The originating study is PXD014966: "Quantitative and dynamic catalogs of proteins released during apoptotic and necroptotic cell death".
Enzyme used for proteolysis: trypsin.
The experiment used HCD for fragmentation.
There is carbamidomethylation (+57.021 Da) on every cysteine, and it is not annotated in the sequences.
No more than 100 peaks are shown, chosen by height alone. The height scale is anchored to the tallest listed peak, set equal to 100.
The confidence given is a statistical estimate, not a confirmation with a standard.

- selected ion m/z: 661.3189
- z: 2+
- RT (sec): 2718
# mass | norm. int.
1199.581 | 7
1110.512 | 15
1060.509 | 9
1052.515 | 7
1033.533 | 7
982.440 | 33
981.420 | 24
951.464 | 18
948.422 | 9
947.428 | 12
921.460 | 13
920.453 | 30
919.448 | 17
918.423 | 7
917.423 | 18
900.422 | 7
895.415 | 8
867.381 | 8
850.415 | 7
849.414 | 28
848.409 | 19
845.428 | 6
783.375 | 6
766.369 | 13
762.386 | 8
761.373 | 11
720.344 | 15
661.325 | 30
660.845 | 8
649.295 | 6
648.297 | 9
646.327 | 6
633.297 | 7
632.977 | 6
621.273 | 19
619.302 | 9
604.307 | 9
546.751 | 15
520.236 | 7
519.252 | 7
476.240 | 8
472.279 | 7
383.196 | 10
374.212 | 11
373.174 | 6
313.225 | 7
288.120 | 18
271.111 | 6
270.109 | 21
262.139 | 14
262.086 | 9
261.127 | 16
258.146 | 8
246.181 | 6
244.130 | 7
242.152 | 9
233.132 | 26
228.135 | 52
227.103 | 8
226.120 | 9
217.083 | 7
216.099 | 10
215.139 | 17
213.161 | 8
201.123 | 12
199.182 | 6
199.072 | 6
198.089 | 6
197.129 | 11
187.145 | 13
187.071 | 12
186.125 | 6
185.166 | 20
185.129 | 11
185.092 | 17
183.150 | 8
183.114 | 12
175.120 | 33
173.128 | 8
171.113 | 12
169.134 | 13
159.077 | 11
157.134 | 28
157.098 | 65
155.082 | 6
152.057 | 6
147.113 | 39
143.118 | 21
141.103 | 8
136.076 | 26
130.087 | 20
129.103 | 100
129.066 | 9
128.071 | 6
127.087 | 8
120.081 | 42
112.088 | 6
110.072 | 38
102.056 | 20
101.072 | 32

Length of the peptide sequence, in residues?
The peptide is 12 residues long.

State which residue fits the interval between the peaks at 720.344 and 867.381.
That is a gap of 147.037, so it matches methionine (M) with oxidation (residue mass 147.035).

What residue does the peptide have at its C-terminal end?
Lysine, i.e. K.

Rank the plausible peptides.
  GVAINM[Oxidation]VTEEDK 99%

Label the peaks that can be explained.
a2 129.103
b2 157.098
b3 228.135
y1 147.113
parent²⁺ 661.325
y8 981.420
immonium E 102.056
y1-NH3 130.087
y5 621.273
y8-CH4SO 917.423
y6 720.344
y2 262.139
b10 1060.509
y7 867.381
y8-CH4SO 13C 918.423
y2-H2O 244.130
y3-H2O 373.174
Likely also present: VLQSEFCNAVR, charge 2, m/z 661.83; its peaks: y1 175.120, b2 213.161, y5 619.302, y6 766.369, y7 895.415, y8 982.440